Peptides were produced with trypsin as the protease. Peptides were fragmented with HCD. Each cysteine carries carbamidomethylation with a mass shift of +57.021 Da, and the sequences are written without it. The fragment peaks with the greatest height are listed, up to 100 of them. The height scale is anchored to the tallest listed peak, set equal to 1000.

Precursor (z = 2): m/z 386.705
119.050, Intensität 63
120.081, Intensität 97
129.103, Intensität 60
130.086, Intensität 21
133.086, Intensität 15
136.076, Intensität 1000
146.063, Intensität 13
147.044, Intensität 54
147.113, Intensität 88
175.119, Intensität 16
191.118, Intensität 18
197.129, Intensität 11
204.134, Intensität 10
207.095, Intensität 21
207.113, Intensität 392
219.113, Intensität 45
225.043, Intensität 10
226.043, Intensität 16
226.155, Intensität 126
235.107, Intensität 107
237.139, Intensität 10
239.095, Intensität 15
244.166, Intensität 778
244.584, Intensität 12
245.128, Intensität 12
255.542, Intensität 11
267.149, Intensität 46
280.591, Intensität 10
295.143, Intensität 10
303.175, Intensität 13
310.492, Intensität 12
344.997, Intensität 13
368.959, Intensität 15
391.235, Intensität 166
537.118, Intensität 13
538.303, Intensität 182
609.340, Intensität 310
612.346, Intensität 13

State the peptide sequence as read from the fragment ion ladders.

Precursor m/z 386.705 at 2+ works out to 771.395 Da neutral mass.

y series read C-terminus first; origin at water plus a proton (19.018):
y1 147.113: +128.095 = K
y2 244.166: +97.053 = P
y3 391.235: +147.069 = F
y4 538.303: +147.068 = F
y5 609.340: +71.037 = A
From the last y ion to the intact peptide (MH+): 163.06 = Y

Record: peptide YAFFPK, matched; mass 771.396 Da, calculated.

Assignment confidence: 99%
Interpreted peaks: 120.081 = immonium F, 129.103 = y1-H2O, 130.086 = y1-NH3, 136.076 = immonium Y, 147.113 = y1, 191.118 = int AF-CO, 207.113 = a2, 219.113 = int AF, 226.155 = y2-H2O, 235.107 = b2, 244.166 = y2, 245.128 = int FP, 267.149 = int FF-CO, 295.143 = int FF, 391.235 = y3, 538.303 = y4, 609.340 = y5